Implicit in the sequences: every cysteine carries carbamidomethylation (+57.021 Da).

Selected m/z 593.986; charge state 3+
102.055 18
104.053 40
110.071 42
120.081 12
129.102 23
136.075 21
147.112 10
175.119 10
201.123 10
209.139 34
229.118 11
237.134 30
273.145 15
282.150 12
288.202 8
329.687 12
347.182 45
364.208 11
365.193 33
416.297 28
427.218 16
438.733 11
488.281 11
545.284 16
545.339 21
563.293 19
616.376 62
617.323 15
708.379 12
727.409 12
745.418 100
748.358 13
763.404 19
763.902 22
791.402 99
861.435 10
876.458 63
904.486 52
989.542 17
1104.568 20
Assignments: y1 147.11; y3 416.30; y4 545.34; y5 616.38; y6 745.42; y7 876.46; y7++ 438.73; y8 989.54; y9 1104.57; y12++ 708.38; b2 237.13; b3 365.19; b5 563.29; b5++ 282.15; b7 791.40; b8 904.49; y1-H2O 129.10; y6-H2O 727.41; y6-H2O++ 364.21; y13-H2O++ 763.40; y13-NH3++ 763.90; b3-H2O 347.18; b5-H2O 545.28; b5-H2O++ 273.15; b6-H2O++ 329.69; a2 209.14; LD-CO internal 201.12; LD internal 229.12; PTLD internal 427.22; imm. E 102.06; imm. M 104.05; imm. H 110.07
Leading candidate: HVQPTLDLMEAELRK, 0.99
Elemental formula: C77H130N22O24S
Theoretical neutral mass: 1778.9349 Da
Share of listed intensity explained: 90%
Taxon: Homo sapiens
Neutral mass: 1778.936 Da
Residues the ladder does not order: H1-V2, P4-T5, L13-R14

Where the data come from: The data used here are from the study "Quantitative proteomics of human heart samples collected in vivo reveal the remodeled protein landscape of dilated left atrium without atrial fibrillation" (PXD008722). Source organism: Homo sapiens. Sample details: material: right atrium biopsy; clinical group: mitral valve regurgitation; fraction: 4. Protease: trypsin. Fragment spectra were generated by HCD and measured on Q Exactive.